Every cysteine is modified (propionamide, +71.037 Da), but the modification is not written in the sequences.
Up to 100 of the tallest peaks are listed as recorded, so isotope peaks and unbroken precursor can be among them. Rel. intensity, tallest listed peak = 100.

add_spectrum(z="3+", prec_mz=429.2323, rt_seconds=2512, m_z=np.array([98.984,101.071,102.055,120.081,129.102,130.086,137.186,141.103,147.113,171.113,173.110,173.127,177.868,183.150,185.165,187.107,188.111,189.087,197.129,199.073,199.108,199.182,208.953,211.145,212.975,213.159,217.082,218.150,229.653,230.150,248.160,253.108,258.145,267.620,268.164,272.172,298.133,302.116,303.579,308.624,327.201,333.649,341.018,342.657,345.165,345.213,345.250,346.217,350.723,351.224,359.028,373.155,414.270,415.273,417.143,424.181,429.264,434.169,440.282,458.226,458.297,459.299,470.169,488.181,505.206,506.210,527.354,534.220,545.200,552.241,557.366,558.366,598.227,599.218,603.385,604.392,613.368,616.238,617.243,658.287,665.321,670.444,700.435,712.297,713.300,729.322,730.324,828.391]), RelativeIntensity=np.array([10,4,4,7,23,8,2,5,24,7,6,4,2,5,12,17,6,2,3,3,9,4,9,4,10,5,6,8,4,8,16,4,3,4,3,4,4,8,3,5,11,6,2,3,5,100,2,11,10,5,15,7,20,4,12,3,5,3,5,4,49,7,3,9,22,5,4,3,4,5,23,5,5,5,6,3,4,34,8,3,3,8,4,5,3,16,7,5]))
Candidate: APGM(ox)DQLVLPTK [near certain, 99%]
PTMs: oxidation on M4 | Elemental formula: C56H96N14O18S | Matched intensity: 66% | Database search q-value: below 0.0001 | Source protein: Mitochondrial amidoxime reducing component 2 (MTARC2, Q1LZH1) | Position in protein: 127-138 | Organism: Bos taurus | Observed mass: 1284.675 Da
Interpreted peaks: 345.213 -> y3, 458.297 -> y4, 616.238 -> b6, 147.113 -> y1, 129.102 -> y1-H2O, 557.366 -> y5, 248.160 -> y2, 729.322 -> b7, 185.165 -> LV-CO internal, 417.143 -> PGM(ox)D internal, 327.201 -> y3-H2O, 346.217 -> y3 isotope, 488.181 -> b5, 199.108 -> PT internal, 302.116 -> PGM(ox) internal, 617.243 -> b6 isotope, 130.086 -> y1-NH3, 230.150 -> y2-H2O, 670.444 -> y6, 730.324 -> b7 isotope, 459.299 -> y4 isotope, 373.155 -> b4, 171.113 -> PT-CO internal, 173.110 -> y3++, 828.391 -> b8, 599.218 -> b6-NH3, 598.227 -> b6-H2O, 213.159 -> LV internal, 552.241 -> b6-CH4SO, 712.297 -> b7-NH3, 558.366 -> y5 isotope, 183.150 -> LP-CO internal, 440.282 -> y4-H2O, 141.103 -> a2, 101.071 -> imm Q, 211.145 -> LP internal, 545.200 -> PGM(ox)DQ internal, 229.653 -> y4++, 713.300 -> b7-NH3 isotope, 424.181 -> b5-CH4SO, 665.321 -> b7-CH4SO, 658.287 -> PGM(ox)DQL internal, 470.169 -> b5-H2O

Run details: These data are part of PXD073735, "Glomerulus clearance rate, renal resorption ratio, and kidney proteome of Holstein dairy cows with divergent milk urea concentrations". The sample was taken from Bos taurus. Experimental condition: strain: German Holstein; material: kidney cortex and medulla; medium: total mixed ration, 15% crude protein. Protease for the digest: trypsin. The instrument was Q Exactive HF.